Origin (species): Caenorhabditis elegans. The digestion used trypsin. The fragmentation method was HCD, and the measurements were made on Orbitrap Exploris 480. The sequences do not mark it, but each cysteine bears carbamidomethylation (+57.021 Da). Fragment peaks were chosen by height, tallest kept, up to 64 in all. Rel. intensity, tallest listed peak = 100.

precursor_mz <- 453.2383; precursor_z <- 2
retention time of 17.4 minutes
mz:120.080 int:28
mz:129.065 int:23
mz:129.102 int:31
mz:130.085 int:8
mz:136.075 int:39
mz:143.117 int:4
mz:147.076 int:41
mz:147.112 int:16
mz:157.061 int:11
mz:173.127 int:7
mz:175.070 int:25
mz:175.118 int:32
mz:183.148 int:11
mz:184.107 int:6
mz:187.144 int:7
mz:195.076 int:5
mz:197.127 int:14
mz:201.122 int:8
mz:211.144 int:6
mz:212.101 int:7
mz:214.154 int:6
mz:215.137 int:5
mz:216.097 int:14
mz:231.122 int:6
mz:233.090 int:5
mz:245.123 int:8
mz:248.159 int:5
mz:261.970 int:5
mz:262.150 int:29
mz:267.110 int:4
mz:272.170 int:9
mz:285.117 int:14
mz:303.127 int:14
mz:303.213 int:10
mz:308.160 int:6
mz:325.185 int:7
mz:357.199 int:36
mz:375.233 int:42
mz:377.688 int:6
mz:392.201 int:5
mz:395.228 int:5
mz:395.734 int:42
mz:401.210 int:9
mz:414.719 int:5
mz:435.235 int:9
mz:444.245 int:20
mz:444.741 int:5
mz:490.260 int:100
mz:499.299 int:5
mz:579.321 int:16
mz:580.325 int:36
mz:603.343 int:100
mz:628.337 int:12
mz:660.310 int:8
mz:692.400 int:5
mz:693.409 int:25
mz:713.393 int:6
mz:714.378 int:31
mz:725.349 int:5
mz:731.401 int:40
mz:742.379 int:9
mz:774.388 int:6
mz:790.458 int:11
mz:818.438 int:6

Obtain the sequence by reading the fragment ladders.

At charge 2+, a precursor m/z of 453.2383 gives a neutral mass of 904.462 Da.

From a start of water plus a proton (19.018), the y ions read from the C-terminal end:
y1 175.118: +156.100 = R
y2 262.150: +87.032 = S
y3 375.233: +113.083 = L/I
y4 490.260: +115.027 = D
y5 603.343: +113.083 = L/I
y6 731.401: +128.058 = Q
y7 818.438: +87.037 = S
Delta (MH+ - last y): 87.03 = S

Stepping through the b ions from the N-terminus, beginning from a proton (1.007):
b2 175.070: +174.063 = maybe S + S
b3 303.127: +128.057 = Q

With a calculated mass of 904.461 Da, SSQIDISR is the matched peptide. Caveat: nothing in these steps tells L from I.

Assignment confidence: 0.99
Assigned peaks: 147.08 a2, 157.06 b2-H2O, 173.13 internal IS-CO, 175.07 b2, 175.12 y1, 201.12 internal IS, 216.10 internal SQ, 245.12 y2-NH3, 262.15 y2, 285.12 b3-H2O, 303.13 b3, 357.20 y6-H2O(2+), 375.23 y3, 401.21 y7-NH3(2+), 490.26 y4, 603.34 y5, 713.39 y6-H2O, 714.38 y6-NH3, 731.40 y6, 818.44 y7